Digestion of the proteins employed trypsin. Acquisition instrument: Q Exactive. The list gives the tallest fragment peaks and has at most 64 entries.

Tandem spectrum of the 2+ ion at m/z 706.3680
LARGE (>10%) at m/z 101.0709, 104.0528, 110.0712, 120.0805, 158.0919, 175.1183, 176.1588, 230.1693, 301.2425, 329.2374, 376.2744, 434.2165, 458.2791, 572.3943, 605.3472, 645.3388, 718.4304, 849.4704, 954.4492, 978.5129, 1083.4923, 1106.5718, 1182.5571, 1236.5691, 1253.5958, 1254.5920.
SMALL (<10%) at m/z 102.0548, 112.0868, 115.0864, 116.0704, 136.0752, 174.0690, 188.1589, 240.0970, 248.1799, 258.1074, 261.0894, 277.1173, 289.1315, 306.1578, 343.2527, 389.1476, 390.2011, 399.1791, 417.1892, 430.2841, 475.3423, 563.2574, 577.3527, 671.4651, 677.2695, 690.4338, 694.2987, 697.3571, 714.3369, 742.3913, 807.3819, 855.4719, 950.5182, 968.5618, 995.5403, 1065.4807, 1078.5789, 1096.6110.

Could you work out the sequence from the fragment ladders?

The precursor sits at m/z 706.3680 with charge 2+, so the neutral mass is 1410.721 Da.

y ladder from the C-terminus, baseline water + proton = 19.018:
y1 175.1183: +156.1005 = R
y2 306.1578: +131.0395 = M
y3 434.2165: +128.0587 = Q
y4 563.2574: +129.0409 = E
y5 694.2987: +131.0413 = M
y6 807.3819: +113.0832 = L/I
y7 954.4492: +147.0673 = F
y8 1083.4923: +129.0431 = E
The gap from the last y ion to the whole peptide (MH+) is 328.24, which corresponds to V with the terminal +229.16

b series | from N-terminus | start H+ (1.007):
b1 329.2374: +328.2301 = V with the terminal +229.16
b2 458.2791: +129.0417 = E
b3 605.3472: +147.0681 = F
b4 718.4304: +113.0832 = L/I
b5 849.4704: +131.0400 = M
b6 978.5129: +129.0425 = E
b7 1106.5718: +128.0589 = Q
Subtract the last b ion from the whole peptide (MH+, less water): 287.15 = a gap that may be M + R, or T + W (this step gives no order)

With a calculated mass of 1410.720 Da, [TMT6plex]-VEFIMEQMR is the matched peptide. The mass differences alone cannot distinguish L from I.

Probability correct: 0.99
What each peak is: imm(Q) at 101.0709; imm(E) at 102.0548; imm(M) at 104.0528; imm(R-NH3) at 112.0868; imm(F) at 120.0805; y1-NH3 at 158.0919; y1 at 175.1183; intact tag at 230.1693; EQ-H2O internal at 240.0970; EQ internal at 258.1074; ME internal at 261.0894; EF internal at 277.1173; y2-NH3 at 289.1315; a1 at 301.2425; y2 at 306.1578; b1 at 329.2374; MEQ internal at 389.1476; EFI internal at 390.2011; y3-NH3 at 417.1892; a2 at 430.2841; y3 at 434.2165; b2 at 458.2791; y4 at 563.2574; a3 at 577.3527; b3 at 605.3472; y5-NH3 at 677.2695; a4 at 690.4338; y5 at 694.2987; prec-H2O++ at 697.3571; b4 at 718.4304; y6 at 807.3819; b5 at 849.4704; a6 at 950.5182; y7 at 954.4492; b6 at 978.5129; y8-H2O at 1065.4807; a7 at 1078.5789; y8 at 1083.4923; b7 at 1106.5718